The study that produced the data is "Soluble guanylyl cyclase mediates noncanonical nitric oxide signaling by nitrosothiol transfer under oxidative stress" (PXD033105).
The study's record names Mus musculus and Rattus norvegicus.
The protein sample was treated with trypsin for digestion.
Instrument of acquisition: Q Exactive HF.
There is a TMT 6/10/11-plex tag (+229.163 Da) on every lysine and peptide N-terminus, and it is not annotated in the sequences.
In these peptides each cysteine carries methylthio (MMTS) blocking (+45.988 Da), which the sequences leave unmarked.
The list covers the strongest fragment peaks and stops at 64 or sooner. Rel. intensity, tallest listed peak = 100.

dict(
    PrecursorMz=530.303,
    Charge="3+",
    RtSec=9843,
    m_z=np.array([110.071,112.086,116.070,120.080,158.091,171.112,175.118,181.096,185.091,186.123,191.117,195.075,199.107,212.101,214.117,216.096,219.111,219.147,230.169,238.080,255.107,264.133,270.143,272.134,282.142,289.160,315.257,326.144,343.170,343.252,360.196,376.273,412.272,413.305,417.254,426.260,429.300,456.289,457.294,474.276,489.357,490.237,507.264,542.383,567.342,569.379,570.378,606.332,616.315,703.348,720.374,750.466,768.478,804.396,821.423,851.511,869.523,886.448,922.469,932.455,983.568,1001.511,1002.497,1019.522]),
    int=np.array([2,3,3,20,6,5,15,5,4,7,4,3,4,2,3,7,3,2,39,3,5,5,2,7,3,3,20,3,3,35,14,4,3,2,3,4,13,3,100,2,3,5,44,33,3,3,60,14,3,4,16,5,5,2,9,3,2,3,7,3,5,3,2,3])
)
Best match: LNIPTTNVFANR
Est. probability: 0.99
Modified residues: only the fixed ones
Chemical formula: C68[13C]4H118N19[15N]O20
Calculated monoisotopic mass: 1587.8936 Da
Explained intensity: 88%
Bond coverage: 11 of 11
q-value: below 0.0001
Order not fixed by the main ion series: none
Ion assignments: y1 = 175.12; y2 = 289.16; y3 = 360.20; y4 = 507.26; y5 = 606.33; y6 = 720.37; y7 = 821.42; y8 = 922.47; y9 = 1019.52; b1 = 343.25; b2 = 457.29; b3 = 570.38; b5 = 768.48; b6 = 869.52; b7 = 983.57; y1-NH3 = 158.09; y2-NH3 = 272.13; y3-NH3 = 343.17; y4-NH3 = 490.24; y6-NH3 = 703.35; y7-NH3 = 804.40; y9-H2O = 1001.51; y9-NH3 = 1002.50; b5-H2O = 750.47; b6-H2O = 851.51; a1 = 315.26; a2 = 429.30; a3 = 542.38; int PT-CO = 171.11; int PT-H2O = 181.10; int NV-CO = 186.12; int FA-CO = 191.12; int PT = 199.11; int NV = 214.12; int TN = 216.10; int FA = 219.11; immonium R-NH3 = 112.09; immonium F = 120.08; tag ion = 230.17